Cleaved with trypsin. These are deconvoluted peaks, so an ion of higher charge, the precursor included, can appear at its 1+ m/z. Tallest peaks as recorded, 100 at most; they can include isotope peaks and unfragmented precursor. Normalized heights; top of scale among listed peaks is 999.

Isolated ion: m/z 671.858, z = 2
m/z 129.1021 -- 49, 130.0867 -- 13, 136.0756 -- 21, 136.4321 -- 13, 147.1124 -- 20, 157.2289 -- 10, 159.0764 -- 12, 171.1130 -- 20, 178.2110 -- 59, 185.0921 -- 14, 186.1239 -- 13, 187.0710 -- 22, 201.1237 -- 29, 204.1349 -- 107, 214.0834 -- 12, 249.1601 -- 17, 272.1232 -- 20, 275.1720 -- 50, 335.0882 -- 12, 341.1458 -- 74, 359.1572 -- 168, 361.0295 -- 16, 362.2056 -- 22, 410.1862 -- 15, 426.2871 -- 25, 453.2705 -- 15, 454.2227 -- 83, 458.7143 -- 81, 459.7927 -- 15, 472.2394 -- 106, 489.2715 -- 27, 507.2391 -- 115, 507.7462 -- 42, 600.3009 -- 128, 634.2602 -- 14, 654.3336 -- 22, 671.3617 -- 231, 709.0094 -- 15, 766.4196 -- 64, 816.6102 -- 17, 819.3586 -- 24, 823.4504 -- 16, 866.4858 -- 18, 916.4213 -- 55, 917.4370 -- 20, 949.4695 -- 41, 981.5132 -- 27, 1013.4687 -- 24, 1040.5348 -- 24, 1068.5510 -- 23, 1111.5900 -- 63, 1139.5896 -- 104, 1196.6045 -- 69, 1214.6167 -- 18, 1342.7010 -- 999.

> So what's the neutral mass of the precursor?
The value is 1341.701 Da, the product of (m/z − 1.00728) and 2.

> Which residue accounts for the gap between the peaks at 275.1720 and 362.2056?
It works out to 87.0336, which fits serine (S) (residue mass 87.0320).

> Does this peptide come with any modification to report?
Negative.

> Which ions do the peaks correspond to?
147.1124 -> y1 +K, 204.1349 -> y2 +G, 275.1720 -> y3 +A, 362.2056 -> y4 +S, 917.4370 -> y10, 171.1130 -> b2 +AV, 426.2871 -> b4 +VR, 766.4196 -> b7 +PQD, 823.4504 -> b8 +G, 981.5132 -> b10 +AS, 1068.5510 -> b11 +S, 1139.5896 -> b12 +A, 1196.6045 -> b13 +G, 129.1021 -> y1-H2O, 130.0867 -> y1-NH3, 186.1239 -> y2-H2O, 1111.5900 -> a12

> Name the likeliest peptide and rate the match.
AVVRPQDGASSAGK
Certainty: 99%